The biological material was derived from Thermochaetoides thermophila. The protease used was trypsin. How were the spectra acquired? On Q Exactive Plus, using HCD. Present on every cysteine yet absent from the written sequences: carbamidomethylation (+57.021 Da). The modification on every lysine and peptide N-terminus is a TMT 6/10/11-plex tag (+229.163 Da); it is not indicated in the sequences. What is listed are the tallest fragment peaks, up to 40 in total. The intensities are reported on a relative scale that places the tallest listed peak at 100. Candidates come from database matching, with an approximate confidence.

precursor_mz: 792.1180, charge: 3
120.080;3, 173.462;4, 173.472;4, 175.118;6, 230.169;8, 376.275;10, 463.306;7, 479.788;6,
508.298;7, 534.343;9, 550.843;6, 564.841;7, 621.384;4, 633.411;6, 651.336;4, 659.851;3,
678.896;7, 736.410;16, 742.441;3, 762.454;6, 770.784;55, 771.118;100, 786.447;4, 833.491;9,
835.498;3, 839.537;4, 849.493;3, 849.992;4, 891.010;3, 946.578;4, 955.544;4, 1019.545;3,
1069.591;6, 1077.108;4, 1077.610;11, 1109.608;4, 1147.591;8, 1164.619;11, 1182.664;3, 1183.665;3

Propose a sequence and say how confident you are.
QKNEGILDDLIM[+15.9949]EILR [0.99]

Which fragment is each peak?
y(1)	175.12
b(4)++	479.79
b(5)++	508.30
b(6)++	564.84
b(7)++	621.38
b(8)++	678.90
b(9)++	736.41
b(11)++	849.49
y(7)-CH4SO	839.54
y(9)-CH4SO	1069.59
y(10)-CH4SO	1182.66
parent-CH4SO+++	770.78
parent-NH3+++	786.45
cleaved tag	230.17
parent-CH4SO+++ isotope	771.12
b(11)++ isotope	849.99
y(10)-CH4SO isotope	1183.67

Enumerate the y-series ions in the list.
y1.